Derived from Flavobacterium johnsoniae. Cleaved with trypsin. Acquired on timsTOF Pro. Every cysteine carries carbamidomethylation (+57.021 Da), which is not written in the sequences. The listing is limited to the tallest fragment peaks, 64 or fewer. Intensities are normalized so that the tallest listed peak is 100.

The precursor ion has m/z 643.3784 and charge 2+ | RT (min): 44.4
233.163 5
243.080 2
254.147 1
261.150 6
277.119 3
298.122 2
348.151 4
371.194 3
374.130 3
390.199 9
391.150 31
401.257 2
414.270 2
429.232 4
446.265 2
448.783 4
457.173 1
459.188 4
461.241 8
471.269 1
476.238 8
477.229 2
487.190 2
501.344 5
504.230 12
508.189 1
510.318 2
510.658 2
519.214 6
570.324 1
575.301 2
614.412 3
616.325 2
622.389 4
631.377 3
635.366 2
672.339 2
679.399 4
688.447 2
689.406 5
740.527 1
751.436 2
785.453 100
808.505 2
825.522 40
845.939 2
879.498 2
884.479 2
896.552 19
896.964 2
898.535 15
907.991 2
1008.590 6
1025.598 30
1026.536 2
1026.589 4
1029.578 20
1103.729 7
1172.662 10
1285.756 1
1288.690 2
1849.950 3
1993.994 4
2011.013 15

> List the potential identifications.
IFEAPNLLLQK
Posterior probability: 0.99

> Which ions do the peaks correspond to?
a2 (233.16), b3 (390.20), y8^2+ (448.78), b4 (461.24), y4 (501.34), y5 (614.41), b6 (672.34), y7-NH3 (808.51), y7 (825.52), y8 (896.55), y9-NH3 (1008.59), y9 (1025.60), y10 (1172.66), p (1285.76)

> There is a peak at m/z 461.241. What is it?
That peak, m/z 461.241, is b4: the first 4 residues (IFEA), charge 1+.

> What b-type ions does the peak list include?
b3, b4 and b6.

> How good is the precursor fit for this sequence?
Error in ppm: -1.5 (calculated m/z 643.3794).

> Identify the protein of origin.
Beta-xylosidase (SAMN05444388_1074, A0A1M5QFW5), residues 383 to 393.